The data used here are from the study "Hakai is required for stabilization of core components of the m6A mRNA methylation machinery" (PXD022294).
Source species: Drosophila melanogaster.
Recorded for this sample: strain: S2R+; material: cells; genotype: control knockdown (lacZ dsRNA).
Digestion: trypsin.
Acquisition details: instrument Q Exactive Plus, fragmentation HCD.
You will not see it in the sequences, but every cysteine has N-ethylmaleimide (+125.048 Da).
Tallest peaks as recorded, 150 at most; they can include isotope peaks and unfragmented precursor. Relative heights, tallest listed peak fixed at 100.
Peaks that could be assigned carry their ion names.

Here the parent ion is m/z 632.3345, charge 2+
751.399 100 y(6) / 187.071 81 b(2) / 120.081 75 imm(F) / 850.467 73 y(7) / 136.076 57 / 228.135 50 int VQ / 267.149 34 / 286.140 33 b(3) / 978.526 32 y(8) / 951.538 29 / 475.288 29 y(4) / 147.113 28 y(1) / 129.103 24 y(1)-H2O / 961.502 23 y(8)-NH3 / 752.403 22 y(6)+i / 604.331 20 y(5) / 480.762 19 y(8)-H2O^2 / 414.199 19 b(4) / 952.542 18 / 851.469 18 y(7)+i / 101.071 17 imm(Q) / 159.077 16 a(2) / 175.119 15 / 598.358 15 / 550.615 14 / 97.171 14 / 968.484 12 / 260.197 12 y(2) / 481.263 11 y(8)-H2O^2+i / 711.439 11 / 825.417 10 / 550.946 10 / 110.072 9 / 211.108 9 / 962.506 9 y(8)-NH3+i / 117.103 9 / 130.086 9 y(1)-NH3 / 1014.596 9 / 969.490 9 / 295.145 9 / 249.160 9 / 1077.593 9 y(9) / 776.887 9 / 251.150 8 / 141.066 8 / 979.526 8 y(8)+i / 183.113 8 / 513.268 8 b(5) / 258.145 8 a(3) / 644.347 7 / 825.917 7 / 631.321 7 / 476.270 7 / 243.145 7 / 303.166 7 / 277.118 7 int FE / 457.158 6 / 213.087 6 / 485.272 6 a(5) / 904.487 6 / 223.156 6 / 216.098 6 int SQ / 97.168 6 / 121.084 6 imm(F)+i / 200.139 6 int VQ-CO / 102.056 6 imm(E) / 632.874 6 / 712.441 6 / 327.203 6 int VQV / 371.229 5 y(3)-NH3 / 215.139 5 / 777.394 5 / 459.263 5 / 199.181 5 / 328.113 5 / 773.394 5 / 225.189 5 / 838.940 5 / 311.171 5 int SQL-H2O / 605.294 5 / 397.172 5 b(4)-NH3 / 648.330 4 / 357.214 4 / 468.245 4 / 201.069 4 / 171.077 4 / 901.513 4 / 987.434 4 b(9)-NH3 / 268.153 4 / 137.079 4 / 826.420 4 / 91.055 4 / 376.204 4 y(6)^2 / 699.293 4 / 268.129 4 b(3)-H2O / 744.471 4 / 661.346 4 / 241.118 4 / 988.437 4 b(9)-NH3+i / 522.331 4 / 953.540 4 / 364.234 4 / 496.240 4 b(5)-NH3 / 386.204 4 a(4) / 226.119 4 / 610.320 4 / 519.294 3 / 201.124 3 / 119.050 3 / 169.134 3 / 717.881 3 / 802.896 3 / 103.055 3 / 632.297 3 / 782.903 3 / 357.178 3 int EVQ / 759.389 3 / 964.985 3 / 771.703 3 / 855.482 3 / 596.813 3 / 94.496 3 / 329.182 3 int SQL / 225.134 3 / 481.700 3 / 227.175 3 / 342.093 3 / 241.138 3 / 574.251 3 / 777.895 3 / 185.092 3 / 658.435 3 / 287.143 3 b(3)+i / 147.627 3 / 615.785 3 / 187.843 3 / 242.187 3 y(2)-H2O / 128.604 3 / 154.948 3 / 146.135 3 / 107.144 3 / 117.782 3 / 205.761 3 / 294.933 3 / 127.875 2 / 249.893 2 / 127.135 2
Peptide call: GEVQVFESQLK - confident, 99%
PTMs: none
Formula: C56H90N14O19
Monoisotopic mass: 1262.6507 Da
Bonds covered: 8 of 10
From protein: Structural maintenance of chromosomes protein (glu, Q9U6I2)
Order not shown by the fragments: G1-E2, S8-Q9